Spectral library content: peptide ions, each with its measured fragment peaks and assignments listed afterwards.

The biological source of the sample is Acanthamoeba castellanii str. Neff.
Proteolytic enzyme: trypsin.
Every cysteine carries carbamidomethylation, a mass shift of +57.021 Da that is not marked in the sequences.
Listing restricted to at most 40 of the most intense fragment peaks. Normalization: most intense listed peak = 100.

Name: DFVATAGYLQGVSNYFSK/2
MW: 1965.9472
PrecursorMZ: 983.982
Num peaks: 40
110.072 14
120.081 18 immonium F
129.103 12 y_1-H2O
136.076 18 immonium Y
147.113 8 y_1
159.092 9
178.053 8
210.026 37
234.146 14 y_2
235.108 44 a_2
247.145 8 internal FV
263.103 72 b_2
362.172 53 b_3
381.213 20 y_3
417.175 8
433.209 19 b_4
516.247 19 b_5-H2O
534.257 8 b_5
544.278 16 y_4
587.283 16 b_6-H2O
644.300 10 b_7-H2O
658.314 11 y_5
662.315 11 b_7
745.353 64 y_6
844.418 10 y_7
901.442 73 y_8
931.483 8
942.455 8
1012.474 23 y_9-NH3
1029.504 23 y_9
1030.490 9
1142.587 46 y_10
1305.643 23 y_11
1362.667 100 y_12
1433.712 19 y_13
1434.702 21
1534.767 31 y_14
1605.760 8
1606.779 12
1967.025 66
Posterior probability: 0.99

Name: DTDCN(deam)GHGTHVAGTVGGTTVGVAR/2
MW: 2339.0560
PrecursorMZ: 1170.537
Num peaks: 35
175.119 2 y_1
178.053 1
210.025 5
241.998 3
402.244 1 y_4
453.033 1
625.313 1
801.249 2 b_7
817.452 3 y_9
820.432 3
858.451 1 y_19-H2O++
916.531 1 y_10
959.319 1 b_9
1017.567 1 y_11
1074.591 5 y_12
1096.368 2 b_10
1097.385 1
1145.629 7 y_13
1162.523 6
1195.442 3 b_11
1244.698 3 y_14
1266.469 1 b_12
1381.755 3 y_15
1539.828 3 y_17
1676.879 3 y_18
1733.904 24 y_19
1848.927 3 y_20
1990.943 2 y_21-H2O
2008.951 9 y_21
2123.997 1 y_22
2225.034 6 y_23
2277.041 1
2304.047 6
2322.052 19
2340.062 100 precursor
Posterior probability: 0.99

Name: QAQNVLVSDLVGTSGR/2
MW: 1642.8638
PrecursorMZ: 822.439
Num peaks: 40
101.071 10 a_1
154.097 5
155.082 4
172.109 6 a_2
175.119 3 y_1
179.388 3
182.093 13 b_2-H2O
183.077 5 b_2-NH3
198.088 3
200.103 6 b_2
210.162 3
232.140 3 y_2
243.109 6 internal QN
243.304 3
280.129 3
311.135 15 b_3-NH3
324.168 3
325.149 3
328.162 6 b_3
380.157 4
382.125 4
408.154 4
424.192 5 b_4-H2O
425.179 19 b_4-NH3
477.240 14 y_5
479.224 4
496.255 4
523.266 6 b_5-H2O
524.248 29 b_5-NH3
525.860 3
576.310 6 y_6
689.393 39 y_7
804.418 7 y_8
891.452 74 y_9
983.117 5
990.522 78 y_10
1085.589 6 y_11-H2O
1103.605 100 y_11
1202.662 6
1316.710 7 y_13
Posterior probability: 0.99